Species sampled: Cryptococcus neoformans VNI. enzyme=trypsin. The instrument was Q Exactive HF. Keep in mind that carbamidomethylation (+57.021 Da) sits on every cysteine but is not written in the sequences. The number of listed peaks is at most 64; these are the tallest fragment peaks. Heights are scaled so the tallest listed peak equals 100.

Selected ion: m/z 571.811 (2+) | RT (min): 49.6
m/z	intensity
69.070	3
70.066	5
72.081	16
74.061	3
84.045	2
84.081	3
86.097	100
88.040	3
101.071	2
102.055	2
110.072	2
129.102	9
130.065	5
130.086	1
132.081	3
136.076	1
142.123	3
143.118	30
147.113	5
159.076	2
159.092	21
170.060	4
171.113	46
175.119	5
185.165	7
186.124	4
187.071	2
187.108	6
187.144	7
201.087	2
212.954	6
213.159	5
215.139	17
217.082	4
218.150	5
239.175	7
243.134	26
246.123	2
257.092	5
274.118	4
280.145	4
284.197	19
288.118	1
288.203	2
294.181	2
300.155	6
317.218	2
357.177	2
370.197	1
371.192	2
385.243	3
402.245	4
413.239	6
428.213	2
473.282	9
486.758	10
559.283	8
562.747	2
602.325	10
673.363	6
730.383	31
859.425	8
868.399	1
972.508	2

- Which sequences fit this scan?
  AVIEGAEANLR (99%)

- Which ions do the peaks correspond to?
  - y1, 175.119
- y2, 288.203
- y3, 402.245
- y4, 473.282
- y5, 602.325
- y6, 673.363
- y7, 730.383
- y8, 859.425
- y9, 972.508
- y9^2, 486.758
- b2, 171.113
- b3, 284.197
- b4, 413.239
- a2, 143.118
- a4, 385.243
- int(EG-CO), 159.076
- int(VI-CO), 185.165
- int(EG), 187.071
- int(AE), 201.087
- int(VI), 213.159
- int(IE-CO), 215.139
- int(IE), 243.134
- int(IEG), 300.155
- int(IEGA), 371.192
- int(EANL), 428.213
- immonium V, 72.081
- immonium E-H2O, 84.045
- immonium L/I, 86.097
- immonium E, 102.055

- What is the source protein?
  phosphoserine transaminase (CNAG_05398, J9VZE5), residues 51 to 61.